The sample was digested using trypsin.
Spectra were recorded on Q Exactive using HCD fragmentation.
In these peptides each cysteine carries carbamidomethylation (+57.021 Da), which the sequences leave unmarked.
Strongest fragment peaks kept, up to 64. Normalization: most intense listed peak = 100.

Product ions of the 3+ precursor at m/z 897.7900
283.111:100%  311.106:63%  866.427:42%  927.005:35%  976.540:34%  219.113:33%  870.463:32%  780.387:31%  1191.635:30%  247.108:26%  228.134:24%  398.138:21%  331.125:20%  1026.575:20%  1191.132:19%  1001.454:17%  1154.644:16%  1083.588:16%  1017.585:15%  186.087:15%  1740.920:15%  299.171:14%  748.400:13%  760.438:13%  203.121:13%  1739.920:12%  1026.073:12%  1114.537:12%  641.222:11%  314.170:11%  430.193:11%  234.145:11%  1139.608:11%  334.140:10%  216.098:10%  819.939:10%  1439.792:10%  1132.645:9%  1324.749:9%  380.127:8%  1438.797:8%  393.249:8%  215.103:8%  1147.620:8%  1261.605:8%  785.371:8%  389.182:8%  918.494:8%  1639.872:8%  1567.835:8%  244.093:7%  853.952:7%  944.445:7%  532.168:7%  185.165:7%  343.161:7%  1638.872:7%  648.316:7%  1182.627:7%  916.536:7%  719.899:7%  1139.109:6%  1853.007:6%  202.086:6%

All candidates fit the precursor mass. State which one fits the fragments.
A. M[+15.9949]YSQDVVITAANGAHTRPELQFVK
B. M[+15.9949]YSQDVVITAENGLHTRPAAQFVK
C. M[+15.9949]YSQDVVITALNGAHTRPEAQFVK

B = M[+15.9949]YSQDVVITAENGLHTRPAAQFVK. Looking at matched b and y ions, we get 16 for A, 23 for B and 16 for C.

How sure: confident
Matched peaks: 215.103 -> int(DV) | 216.098 -> int(SQ) | 244.093 -> int(QD) | 247.108 -> b2-CH4SO | 283.111 -> a2 | 311.106 -> b2 | 314.170 -> int(DVV) | 331.125 -> int(SQD) | 334.140 -> b3-CH4SO | 343.161 -> int(QDV) | 380.127 -> b3-H2O | 393.249 -> y3 | 398.138 -> b3 | 430.193 -> int(SQDV) | 641.222 -> b5 | 719.899 -> y13 2+ | 760.438 -> y7 | 819.939 -> y15 2+ | 870.463 -> y16 2+ | 916.536 -> y8 | 918.494 -> y17-NH3 2+ | 927.005 -> y17 2+ | 976.540 -> y18 2+ | 1017.585 -> y9 | 1026.073 -> y19 2+ | 1026.575 -> y19 2+ 13C | 1083.588 -> y20 2+ | 1139.109 -> y21-NH3 2+ | 1139.608 -> y21-NH3 2+ 13C | 1147.620 -> y21 2+ | 1154.644 -> y10 | 1182.627 -> y22-NH3 2+ | 1191.132 -> y22 2+ | 1191.635 -> y22 2+ 13C | 1324.749 -> y12 | 1438.797 -> y13 | 1439.792 -> y13 13C | 1567.835 -> y14 | 1638.872 -> y15 | 1639.872 -> y15 13C | 1739.920 -> y16 | 1740.920 -> y16 13C | 1853.007 -> y17